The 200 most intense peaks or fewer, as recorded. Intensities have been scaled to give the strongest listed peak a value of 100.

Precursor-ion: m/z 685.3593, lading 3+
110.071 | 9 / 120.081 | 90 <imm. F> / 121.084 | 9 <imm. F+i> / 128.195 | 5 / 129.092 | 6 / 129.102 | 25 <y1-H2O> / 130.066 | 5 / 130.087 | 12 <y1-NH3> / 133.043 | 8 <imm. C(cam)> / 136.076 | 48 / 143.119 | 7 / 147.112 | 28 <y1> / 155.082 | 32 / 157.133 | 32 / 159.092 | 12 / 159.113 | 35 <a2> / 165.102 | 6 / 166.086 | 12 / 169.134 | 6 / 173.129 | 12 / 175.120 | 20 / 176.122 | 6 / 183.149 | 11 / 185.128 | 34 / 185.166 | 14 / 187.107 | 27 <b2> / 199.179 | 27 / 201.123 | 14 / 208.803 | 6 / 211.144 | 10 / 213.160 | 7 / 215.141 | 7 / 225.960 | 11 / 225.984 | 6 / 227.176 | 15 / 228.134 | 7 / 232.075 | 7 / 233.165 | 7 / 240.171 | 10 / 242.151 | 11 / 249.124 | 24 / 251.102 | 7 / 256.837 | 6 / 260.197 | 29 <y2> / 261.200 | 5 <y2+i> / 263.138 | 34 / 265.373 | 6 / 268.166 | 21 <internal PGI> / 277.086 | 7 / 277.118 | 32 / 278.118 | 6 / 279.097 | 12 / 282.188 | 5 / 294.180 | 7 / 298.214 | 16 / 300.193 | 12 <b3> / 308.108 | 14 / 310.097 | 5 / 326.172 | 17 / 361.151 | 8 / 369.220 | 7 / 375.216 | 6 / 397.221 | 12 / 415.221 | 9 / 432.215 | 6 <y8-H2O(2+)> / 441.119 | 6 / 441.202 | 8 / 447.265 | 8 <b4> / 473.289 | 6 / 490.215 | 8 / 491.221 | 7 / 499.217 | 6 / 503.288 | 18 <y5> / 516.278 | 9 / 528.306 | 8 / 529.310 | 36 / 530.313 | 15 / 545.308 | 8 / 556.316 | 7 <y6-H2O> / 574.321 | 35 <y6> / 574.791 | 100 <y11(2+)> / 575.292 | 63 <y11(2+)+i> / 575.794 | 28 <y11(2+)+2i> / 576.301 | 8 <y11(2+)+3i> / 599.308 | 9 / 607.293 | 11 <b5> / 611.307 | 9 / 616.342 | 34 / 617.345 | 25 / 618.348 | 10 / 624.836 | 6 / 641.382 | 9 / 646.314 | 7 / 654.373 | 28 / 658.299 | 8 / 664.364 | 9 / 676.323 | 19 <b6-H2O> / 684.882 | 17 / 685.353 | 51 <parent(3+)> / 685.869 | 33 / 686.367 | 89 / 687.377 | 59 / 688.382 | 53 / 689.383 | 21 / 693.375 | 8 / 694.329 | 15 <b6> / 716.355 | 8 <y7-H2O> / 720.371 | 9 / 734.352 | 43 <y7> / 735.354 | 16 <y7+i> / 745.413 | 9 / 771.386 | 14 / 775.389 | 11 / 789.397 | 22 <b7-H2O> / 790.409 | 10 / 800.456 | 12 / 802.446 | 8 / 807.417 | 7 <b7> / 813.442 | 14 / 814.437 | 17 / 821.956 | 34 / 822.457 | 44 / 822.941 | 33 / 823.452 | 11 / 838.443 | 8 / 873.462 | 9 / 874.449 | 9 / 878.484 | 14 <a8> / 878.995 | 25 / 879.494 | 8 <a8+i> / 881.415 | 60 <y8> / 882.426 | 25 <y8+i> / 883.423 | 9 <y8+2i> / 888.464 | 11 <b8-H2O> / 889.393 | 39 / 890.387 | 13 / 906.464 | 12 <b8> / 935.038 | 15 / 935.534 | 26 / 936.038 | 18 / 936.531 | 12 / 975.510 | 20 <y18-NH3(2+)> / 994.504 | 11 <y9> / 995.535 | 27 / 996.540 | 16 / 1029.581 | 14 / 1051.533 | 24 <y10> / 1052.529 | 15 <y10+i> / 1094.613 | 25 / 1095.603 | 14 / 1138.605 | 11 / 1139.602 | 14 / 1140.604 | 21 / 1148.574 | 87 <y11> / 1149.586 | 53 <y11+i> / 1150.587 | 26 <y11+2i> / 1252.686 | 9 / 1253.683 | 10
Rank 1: SVIFC(cam)SLVPGIFC(cam)AGADLK
Confidence: 90%
PTMs: carbamidomethylation on C5 and carbamidomethylation on C13 | Theoretical neutral mass: 2053.0377 Da | Precursor mass error: +9.0 ppm | Explained intensity: 39% | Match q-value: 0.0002 | Precursor neutral mass: 2053.056 Da

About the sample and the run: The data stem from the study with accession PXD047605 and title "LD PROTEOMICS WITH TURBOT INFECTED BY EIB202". The sample was sourced from Scophthalmus maximus. Experimental condition: material: liver lipid droplets; time: 48 hours post-injection; treatment: PBS injection (control). Enzyme: trypsin. Recorded with HCD fragmentation (instrument: Q Exactive HF).